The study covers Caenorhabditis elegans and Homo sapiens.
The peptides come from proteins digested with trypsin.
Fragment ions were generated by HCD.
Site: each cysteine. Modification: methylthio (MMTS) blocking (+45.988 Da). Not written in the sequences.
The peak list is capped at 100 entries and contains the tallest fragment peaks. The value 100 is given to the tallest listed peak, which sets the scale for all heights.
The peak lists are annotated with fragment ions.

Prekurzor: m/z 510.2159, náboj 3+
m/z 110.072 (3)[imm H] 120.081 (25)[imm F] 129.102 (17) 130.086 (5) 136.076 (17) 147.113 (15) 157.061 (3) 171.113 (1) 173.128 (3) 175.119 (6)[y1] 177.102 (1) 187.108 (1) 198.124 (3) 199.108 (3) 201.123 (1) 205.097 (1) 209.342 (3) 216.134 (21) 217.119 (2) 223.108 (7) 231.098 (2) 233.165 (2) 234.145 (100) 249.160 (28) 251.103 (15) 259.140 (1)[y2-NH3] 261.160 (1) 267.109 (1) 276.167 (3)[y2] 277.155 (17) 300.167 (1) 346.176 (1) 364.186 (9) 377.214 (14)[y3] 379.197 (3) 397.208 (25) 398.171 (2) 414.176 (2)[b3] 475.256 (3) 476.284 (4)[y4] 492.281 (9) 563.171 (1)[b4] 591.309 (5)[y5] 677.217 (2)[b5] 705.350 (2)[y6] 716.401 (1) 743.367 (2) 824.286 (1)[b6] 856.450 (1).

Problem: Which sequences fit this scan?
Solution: FEHCNFNDVTTR
Match confidence: almost certain, 99%

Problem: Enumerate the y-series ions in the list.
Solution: y1, y2, y3, y4, y5 and y6.

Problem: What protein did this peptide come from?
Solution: CD59 glycoprotein (CD59, P13987, Homo sapiens), residues 67 to 78.